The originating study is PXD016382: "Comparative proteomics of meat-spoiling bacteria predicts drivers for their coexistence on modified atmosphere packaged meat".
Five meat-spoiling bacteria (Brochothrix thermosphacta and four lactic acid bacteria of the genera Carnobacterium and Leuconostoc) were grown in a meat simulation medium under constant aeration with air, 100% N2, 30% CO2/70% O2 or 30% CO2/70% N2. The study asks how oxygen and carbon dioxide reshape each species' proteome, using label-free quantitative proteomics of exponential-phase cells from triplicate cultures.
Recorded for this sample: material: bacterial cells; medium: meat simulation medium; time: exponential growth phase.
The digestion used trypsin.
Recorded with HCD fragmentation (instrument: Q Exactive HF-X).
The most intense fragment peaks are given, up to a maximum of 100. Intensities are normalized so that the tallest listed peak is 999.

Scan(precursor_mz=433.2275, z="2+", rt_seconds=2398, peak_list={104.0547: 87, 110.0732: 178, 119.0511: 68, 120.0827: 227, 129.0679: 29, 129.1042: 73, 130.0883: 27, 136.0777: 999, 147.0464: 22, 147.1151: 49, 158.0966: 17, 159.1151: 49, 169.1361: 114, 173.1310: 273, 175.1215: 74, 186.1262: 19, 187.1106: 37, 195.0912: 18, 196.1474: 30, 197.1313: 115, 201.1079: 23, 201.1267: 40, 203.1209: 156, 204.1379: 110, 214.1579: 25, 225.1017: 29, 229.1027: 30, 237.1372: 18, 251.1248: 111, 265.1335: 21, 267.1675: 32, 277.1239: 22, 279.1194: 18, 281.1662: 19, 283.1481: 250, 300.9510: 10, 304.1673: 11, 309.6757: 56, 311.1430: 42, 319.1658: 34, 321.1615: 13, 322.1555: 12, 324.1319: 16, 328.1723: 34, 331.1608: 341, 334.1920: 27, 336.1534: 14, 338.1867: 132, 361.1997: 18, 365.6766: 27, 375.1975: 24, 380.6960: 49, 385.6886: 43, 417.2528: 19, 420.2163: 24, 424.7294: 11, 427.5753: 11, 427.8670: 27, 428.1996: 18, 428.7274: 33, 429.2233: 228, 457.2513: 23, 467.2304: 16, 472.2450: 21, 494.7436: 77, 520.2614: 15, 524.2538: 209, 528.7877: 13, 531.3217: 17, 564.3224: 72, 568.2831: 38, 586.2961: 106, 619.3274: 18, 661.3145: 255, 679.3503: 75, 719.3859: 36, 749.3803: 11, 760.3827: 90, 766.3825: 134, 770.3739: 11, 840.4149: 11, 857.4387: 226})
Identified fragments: 175.1215 (y(1)); 304.1673 (y(2)); 417.2528 (y(3)); 564.3224 (y(4)); 679.3503 (y(5)); 766.3825 (y(6)); 187.1106 (b(2)); 158.0966 (y(1)-NH3); 159.1151 (a(2)); 120.0827 (imm. F)
Top hit: VSDFLER
How sure: 0.90
Competing matches: none
PTMs: none
Molecular formula: C38H60N10O13
Monoisotopic mass: 864.4341 Da
Precursor error: +7.3 ppm
Bonds covered: 6 of 6
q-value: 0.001
Source protein: Glutamine ABC transporter substrate-binding protein GlnH (BTBSAS_90038, A0A1D2L6T5)
Taxon: Brochothrix thermosphacta